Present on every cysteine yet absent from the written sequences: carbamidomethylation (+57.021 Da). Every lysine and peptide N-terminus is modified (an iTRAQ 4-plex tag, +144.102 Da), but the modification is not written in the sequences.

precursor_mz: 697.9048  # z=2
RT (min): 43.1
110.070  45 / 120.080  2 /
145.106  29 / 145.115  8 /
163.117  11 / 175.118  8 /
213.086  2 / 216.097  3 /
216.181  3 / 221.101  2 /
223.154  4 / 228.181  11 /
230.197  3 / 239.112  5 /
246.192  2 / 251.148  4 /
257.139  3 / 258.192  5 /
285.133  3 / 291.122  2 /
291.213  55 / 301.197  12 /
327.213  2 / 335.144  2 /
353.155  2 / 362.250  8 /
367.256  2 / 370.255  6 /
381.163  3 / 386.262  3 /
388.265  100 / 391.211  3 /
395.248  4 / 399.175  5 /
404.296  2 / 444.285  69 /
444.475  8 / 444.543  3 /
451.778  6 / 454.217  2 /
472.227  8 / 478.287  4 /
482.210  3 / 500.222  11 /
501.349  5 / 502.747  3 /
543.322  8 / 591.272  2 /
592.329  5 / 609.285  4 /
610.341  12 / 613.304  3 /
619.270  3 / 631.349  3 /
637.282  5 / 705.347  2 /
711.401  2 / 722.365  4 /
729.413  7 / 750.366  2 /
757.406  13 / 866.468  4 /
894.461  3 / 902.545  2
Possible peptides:
1) LHTNFHIPK - 0.99
Chemical formula: C60[13C]6H103N17[15N]2O14
Precursor error: -8.8 ppm
Share of listed intensity explained: 56%
Cleavages seen: 7 of 8
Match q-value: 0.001
Species: Homo sapiens
Observed mass: 1393.795 Da
Order taken from the database: T3-N4
Fragment assignments:
388.265,y2
291.213,y1
110.070,immonium H
757.406,b5
610.341,b4
500.222,int HTNF
729.413,a5
370.255,y2-H2O
592.329,b4-H2O
239.112,int HT
501.349,y3
258.192,b1
399.175,int NFH
395.248,b2
478.287,b3-H2O
866.468,a6
223.154,int HI-CO
251.148,int HI
230.197,a1
216.097,int TN
285.133,int FH
257.139,int FH-CO
894.461,b6
120.080,immonium F
335.144,int HTN-H2O
221.101,int HT-H2O
367.256,a2
353.155,int HTN

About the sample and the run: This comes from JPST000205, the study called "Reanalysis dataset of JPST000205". Taxonomy: Homo sapiens. Sample details: strain: HCT116; material: cells; health: colorectal cancer; itraq mix: metastatic clone (116, 117) vs non-metastatic parent clone (114, 115). Proteolysis: trypsin. The peptides were measured on LTQ Orbitrap Velos.